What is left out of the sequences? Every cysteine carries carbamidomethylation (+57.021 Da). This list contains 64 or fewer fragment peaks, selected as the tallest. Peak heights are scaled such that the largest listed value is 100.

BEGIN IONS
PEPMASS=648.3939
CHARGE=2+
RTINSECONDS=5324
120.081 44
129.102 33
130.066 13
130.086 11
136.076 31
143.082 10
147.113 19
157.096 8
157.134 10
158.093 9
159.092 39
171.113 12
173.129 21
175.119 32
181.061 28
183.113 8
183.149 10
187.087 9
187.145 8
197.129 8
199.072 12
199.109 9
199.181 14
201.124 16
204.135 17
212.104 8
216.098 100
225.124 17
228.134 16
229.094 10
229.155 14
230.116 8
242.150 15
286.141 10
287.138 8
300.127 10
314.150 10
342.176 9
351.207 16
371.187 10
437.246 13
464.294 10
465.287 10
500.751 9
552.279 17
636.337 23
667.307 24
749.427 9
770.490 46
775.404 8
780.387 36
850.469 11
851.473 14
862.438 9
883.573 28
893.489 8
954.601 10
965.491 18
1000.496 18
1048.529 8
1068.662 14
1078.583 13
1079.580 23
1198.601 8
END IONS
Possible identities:
1. INNALGQLLLAR	90%
Modifications: none
Calculated monoisotopic mass: 1294.7721 Da
Cleavages seen: 5 of 11
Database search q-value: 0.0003
Precursor neutral mass: 1294.773 Da
Order not fixed by the main ion series: I1-N2, G6-A11
Marked peaks:
* 158.09 = y1-NH3
* 175.12 = y1
* 228.13 = b2
* 342.18 = b3
* 770.49 = y7
* 883.57 = y8
* 954.60 = y9
* 1068.66 = y10
Looks chimeric with: SQLDTLGDLFGK [z=2] - y1 147.11, y2 204.14, b2 216.10, y6 636.34, y8 850.47, y9 965.49, y10 1078.58

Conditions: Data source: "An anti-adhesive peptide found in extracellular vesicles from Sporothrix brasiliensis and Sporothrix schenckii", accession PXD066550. Sample from Sporothrix sp. Digestion protease: trypsin. MS/MS on Orbitrap Exploris 480, fragmentation by HCD.